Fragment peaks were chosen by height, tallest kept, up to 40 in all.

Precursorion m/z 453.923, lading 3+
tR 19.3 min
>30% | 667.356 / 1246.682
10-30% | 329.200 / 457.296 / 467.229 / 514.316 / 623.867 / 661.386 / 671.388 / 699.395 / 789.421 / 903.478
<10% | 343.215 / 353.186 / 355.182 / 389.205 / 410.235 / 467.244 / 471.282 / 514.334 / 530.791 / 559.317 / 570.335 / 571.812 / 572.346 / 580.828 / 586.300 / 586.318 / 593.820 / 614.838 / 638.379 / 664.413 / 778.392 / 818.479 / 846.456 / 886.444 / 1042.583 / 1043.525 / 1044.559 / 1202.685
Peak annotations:
329.20 y3 +GPR
457.30 y4 +K
514.32 y5 +G
661.39 y6 +F
530.79 y10++
1246.68 y12 +SV
846.46 b8
903.48 b9 +G
571.81 y11-NH3++
614.84 y12-H2O++
886.44 b9-NH3
343.22 internal-SVR
Best match: LSVRGGEFGKGPR (confident)
Calculated mass: 1358.7419 Da | Matched intensity: 48% | Observed mass: 1358.747 Da

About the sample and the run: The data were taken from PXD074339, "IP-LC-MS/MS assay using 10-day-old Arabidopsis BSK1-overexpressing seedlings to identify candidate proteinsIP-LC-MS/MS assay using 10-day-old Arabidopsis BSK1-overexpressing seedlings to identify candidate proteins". Derived from Arabidopsis thaliana. The digestion used trypsin. Data were collected with CID fragmentation on timsTOF Pro.